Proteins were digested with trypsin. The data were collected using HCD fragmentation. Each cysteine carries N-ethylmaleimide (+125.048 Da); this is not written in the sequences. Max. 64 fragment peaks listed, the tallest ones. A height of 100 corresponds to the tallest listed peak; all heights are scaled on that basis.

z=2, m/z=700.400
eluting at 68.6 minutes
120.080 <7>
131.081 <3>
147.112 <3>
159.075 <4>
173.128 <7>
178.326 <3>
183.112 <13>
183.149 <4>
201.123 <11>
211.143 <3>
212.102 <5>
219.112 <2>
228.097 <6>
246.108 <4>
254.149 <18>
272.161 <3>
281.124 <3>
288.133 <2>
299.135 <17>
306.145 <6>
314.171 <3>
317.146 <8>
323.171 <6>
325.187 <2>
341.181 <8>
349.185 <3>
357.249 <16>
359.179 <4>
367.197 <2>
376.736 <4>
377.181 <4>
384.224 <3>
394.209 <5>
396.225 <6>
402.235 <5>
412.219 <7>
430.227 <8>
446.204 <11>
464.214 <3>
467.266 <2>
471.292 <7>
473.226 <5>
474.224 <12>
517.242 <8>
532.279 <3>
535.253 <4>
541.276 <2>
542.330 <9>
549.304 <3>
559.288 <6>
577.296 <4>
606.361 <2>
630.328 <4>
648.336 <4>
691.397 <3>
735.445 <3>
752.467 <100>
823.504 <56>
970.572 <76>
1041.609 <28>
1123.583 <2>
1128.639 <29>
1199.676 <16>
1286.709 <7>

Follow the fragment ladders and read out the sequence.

Precursor at m/z 700.400 and 2+, hence neutral mass 1398.785 Da.

The y series is read from the C-terminus and starts from water plus a proton (19.018):
y1 147.112: +128.094 = K
y3 357.249: +210.137 = a gap that may be L/I + P (this step gives no order)
y4 471.292: +114.043 = N
y5 542.330: +71.038 = A
y7 752.467: +210.137 = a gap that may be L/I + P (this step gives no order)
y8 823.504: +71.037 = A
y9 970.572: +147.068 = F
y10 1041.609: +71.037 = A
y11 1128.639: +87.030 = S
y12 1199.676: +71.037 = A
y13 1286.709: +87.033 = S
Spacing between the final y ion and MH+: 113.08 = L/I

For the b series, read from the N-terminus and start from a proton (1.007):
b2 201.123: +200.116 = a gap that may be L/I + S, or T + V (this step gives no order)
b3 272.161: +71.038 = A
b5 430.227: +158.066 = a gap that may be A + S, or G + T (this step gives no order)
b6 577.296: +147.069 = F
b7 648.336: +71.040 = A

The steps fix LSASAFA[gap 210.137]AN[gap 210.137]K, where a mass stands for residues that they leave open. Leu and Ile weigh the same, so both are written L.

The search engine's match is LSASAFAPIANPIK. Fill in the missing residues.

210.137: PI, 210.137 by calculation
210.137: PI, 210.137 by calculation
Peptide mass: 1398.787 Da (calculated).

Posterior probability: 99%
Marked peaks:
mz,ion
752.467,y7
970.572,y9
823.504,y8
1128.639,y11
1041.609,y10
254.149,b3-H2O
1199.676,y12
357.249,y3
183.112,b2-H2O
201.123,b2
542.330,y5
317.146,int(SASA)
341.181,b4-H2O
430.227,b5
471.292,y4
120.080,imm(F)
412.219,b5-H2O
173.128,a2
1286.709,y13
396.225,int(PIAN)
228.097,int(SAS-H2O)
559.288,b6-H2O
306.145,int(SAF)
402.235,a5
212.102,int(NP)
183.149,int(PI-CO)
159.075,int(SA)
648.336,b7
376.736,y7++
377.181,int(ASAF)
630.328,b7-H2O
246.108,int(SAS)
577.296,b6
147.112,y1
272.161,b3
211.143,int(PI)
131.081,int(SA-CO)
549.304,a6
735.445,y7-NH3
691.397,precursor-H2O++
606.361,int(PIANPI)
219.112,int(AF)
1123.583,b12-NH3
288.133,int(SAF-H2O)
325.187,int(NPI)